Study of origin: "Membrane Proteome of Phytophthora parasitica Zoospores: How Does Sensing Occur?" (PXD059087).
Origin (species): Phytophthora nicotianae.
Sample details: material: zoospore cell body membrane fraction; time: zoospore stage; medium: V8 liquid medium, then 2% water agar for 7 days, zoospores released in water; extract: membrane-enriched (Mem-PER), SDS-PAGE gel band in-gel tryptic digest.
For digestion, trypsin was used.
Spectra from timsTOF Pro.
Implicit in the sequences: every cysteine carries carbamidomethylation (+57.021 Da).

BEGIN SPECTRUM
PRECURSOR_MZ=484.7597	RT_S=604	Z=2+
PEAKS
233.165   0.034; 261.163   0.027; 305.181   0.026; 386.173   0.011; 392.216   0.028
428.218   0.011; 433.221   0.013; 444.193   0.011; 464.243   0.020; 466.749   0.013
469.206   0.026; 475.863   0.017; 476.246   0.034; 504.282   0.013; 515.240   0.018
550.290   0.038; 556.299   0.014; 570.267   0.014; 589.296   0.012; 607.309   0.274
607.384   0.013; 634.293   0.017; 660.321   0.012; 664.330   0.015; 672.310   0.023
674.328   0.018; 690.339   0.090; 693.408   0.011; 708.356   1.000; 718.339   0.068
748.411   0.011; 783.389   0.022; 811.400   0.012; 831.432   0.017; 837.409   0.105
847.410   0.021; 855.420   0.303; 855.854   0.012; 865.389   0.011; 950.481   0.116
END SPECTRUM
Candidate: LFTGSASTGK [0.99]
Modifications: none
Precursor mass error: +7.6 ppm
Intensity explained: 78%
Precursor neutral mass: 967.505 Da
Stretches of unproven order: S5-A6, T8-K10
Marked peaks: a2 = 233.165, b2 = 261.163, y3 = 305.181, y4 = 392.216, y9²⁺ = 428.218, precursor-NH3²⁺ = 476.246, y6 = 550.290, y7-H2O = 589.296, y7 = 607.309, b7 = 664.330, y8-H2O = 690.339, y8 = 708.356, y9-H2O = 837.409, y9 = 855.420